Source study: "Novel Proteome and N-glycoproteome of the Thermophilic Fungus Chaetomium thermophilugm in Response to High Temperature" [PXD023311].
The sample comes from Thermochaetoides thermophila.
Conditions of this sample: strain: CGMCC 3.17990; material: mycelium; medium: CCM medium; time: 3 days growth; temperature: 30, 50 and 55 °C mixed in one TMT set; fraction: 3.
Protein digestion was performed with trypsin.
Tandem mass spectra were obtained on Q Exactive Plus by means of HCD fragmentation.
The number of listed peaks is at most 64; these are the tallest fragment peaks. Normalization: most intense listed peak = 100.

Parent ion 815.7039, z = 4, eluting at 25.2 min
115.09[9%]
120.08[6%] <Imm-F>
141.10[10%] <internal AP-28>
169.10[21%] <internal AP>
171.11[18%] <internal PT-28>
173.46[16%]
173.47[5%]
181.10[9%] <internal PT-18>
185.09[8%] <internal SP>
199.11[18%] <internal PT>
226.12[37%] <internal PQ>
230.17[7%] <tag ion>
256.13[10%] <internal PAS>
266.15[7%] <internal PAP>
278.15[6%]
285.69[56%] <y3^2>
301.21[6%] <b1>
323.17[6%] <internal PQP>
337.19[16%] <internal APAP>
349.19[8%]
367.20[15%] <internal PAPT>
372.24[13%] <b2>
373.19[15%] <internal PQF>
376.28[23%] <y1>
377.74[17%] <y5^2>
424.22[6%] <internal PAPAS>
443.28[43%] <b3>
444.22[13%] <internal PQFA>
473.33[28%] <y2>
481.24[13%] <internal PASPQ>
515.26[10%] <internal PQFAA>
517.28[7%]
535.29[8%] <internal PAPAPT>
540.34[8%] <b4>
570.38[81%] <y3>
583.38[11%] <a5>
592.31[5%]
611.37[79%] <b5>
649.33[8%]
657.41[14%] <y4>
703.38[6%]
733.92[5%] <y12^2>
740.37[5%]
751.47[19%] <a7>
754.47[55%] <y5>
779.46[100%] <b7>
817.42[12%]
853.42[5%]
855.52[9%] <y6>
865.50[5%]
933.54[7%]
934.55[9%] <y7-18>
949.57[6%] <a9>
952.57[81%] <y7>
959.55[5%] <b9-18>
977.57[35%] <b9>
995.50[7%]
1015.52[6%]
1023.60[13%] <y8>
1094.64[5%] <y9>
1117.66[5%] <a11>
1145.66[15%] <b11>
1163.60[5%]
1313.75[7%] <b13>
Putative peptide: [+229.1629]-AAAPAPAPTPAPAPASPQPQFAAPTPSPPK[+229.1629]
Match probability: 99%
Mods: a TMT 6/10/11-plex tag on the N-terminus and a TMT 6/10/11-plex tag on K30; Chemical formula: C145[13C]8H237N35[15N]2O41; Mass error: +1.8 ppm; Bond coverage: 19 of 29; Protein: Pyruvate dehydrogenase complex protein X component, mitochondrial (CTHT_0025050, G0S5Q0); Residues: 135-164; Precursor neutral mass: 3258.786 Da; Residues the ladder does not order: P6-A7, P8-T9, P10-A11, P12-A13, P14-Q18, P19-F21